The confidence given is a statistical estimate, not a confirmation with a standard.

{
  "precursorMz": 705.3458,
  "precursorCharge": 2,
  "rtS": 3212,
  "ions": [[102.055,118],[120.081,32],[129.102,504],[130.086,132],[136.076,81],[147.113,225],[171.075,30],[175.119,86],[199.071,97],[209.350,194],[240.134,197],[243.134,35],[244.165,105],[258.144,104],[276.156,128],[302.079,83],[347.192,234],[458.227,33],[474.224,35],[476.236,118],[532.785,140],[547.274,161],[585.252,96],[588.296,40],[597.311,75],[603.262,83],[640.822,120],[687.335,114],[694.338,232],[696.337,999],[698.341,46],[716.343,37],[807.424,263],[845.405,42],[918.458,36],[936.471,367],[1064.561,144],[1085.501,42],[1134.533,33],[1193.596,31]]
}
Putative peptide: ESEKELFAEAEK (99%)
Formula: C61H96N14O24; Precursor error: +3.4 ppm; Explained intensity: 84%; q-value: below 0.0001; Observed mass: 1408.677 Da; Stretches of unproven order: none
Labelled peaks: a1+ = 102.06 | imm(F) = 120.08 | y1-H2O+ = 129.10 | y1-NH3+ = 130.09 | y1+ = 147.11 | b2-H2O+ = 199.07 | internal EL = 243.13 | y2-H2O+ = 258.14 | y2+ = 276.16 | y3+ = 347.19 | y4-H2O+ = 458.23 | b4+ = 474.22 | y4+ = 476.24 | y9++ = 532.79 | y5+ = 547.27 | b5-H2O+ = 585.25 | y10-H2O++ = 588.30 | y10++ = 597.31 | b5+ = 603.26 | y11++ = 640.82 | y6+ = 694.34 | precursor-H2O++ = 696.34 | b6-H2O+ = 698.34 | b6+ = 716.34 | y7+ = 807.42 | b7-H2O+ = 845.41 | y8-H2O+ = 918.46 | y8+ = 936.47 | y9+ = 1064.56 | b10+ = 1134.53 | y10+ = 1193.60

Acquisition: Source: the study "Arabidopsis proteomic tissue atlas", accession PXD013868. Species of origin: Arabidopsis thaliana. Digestion protease: trypsin. Fragmentation by HCD; spectra measured on Q Exactive HF.